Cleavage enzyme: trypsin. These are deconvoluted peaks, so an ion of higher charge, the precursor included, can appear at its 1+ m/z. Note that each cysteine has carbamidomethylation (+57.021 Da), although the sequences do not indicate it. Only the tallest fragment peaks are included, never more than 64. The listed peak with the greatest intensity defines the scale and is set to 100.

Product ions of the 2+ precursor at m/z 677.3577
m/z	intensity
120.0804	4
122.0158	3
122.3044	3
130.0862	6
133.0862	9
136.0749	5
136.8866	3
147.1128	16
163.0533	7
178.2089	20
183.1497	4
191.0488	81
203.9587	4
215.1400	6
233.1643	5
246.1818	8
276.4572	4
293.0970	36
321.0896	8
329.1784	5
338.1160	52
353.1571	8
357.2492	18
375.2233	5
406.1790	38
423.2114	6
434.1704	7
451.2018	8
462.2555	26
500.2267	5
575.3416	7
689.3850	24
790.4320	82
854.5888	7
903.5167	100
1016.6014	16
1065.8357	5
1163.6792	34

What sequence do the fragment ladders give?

The precursor ion at m/z 677.3577 carries charge 2+, so its neutral mass is 1352.701 Da.

The y series goes from the C-terminus, and its starting value is water plus a proton (19.018):
y1 147.1128: +128.0950 = K
y2 246.1818: +99.0690 = V
y3 375.2233: +129.0415 = E
y4 462.2555: +87.0322 = S
y5 575.3416: +113.0861 = L/I
y6 689.3850: +114.0434 = N
y7 790.4320: +101.0470 = T
y8 903.5167: +113.0847 = L/I
y9 1016.6014: +113.0847 = L/I
y10 1163.6792: +147.0778 = F
Gap between the last y ion and the whole peptide (MH+): 190.03 = M(+15.99) with the terminal +43.01

b series, N-terminal end first, starting from the mass of a proton (1.007):
b1 191.0488: +190.0415 = M(+15.99) with the terminal +43.01
b2 338.1160: +147.0672 = F
b3 451.2018: +113.0858 = L/I

Calculated mass 1352.701 Da; matched peptide (carb)-M(ox)FLLTNLSEVK. The ladders do not distinguish L from I.

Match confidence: fairly high
Annotation: 120.08 is Imm-F | 130.09 is y1-NH3 | 147.11 is y1 | 163.05 is a1 | 191.05 is b1 | 215.14 is int(LT) | 246.18 is y2 | 338.12 is b2 | 375.22 is y3 | 423.21 is a3 | 451.20 is b3 | 462.26 is y4 | 575.34 is y5 | 689.39 is y6 | 790.43 is y7 | 903.52 is y8 | 1016.60 is y9 | 1163.68 is y10